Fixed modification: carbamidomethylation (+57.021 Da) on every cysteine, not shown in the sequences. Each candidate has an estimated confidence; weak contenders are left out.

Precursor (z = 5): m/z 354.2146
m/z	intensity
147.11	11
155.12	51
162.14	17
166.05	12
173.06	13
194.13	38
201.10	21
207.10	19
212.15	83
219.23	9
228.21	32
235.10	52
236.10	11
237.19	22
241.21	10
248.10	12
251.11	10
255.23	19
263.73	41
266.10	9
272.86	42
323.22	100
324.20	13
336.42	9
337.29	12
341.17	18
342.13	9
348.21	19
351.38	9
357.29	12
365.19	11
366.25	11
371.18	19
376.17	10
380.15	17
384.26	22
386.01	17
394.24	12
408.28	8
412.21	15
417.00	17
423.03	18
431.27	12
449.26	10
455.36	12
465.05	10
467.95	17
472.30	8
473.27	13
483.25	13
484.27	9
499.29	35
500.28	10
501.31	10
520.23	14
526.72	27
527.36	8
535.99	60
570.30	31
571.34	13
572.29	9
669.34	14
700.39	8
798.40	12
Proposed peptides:
- K[+8.0142]K[+8.0142]EVAGAK[+8.0142]PHITAAEGK[+8.0142], almost certain
Chemical formula: C52[13C]24H131N15[15N]8O23; Theoretical neutral mass: 1766.0356 Da; Precursor error: +0.6 ppm; Intensity explained: 33%; Backbone bonds with an ion: 10 of 16; From protein: MICOS complex subunit MIC60 (IMMT, Q16891); Residues: 314-330; Species: Homo sapiens; Neutral mass: 1766.037 Da; Order taken from the database: E3-V4, A5-G6, K8-H10, I11-T12
Ions assigned:
155.12  y1
212.15  y2
341.17  y3
412.21  y4
483.25  y5
570.30  y11++
499.29  y15+++
251.11  b4++
700.39  b7
535.99  b10++
194.13  y2-H2O
394.24  y4-H2O
255.23  b2-H2O
384.26  b3-H2O

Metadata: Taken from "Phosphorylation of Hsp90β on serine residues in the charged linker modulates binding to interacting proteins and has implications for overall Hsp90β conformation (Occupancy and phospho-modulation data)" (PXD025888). The sample comes from Homo sapiens. These spectra were measured on Orbitrap Fusion. MS2 resolution: low (0.5 m/z tolerance).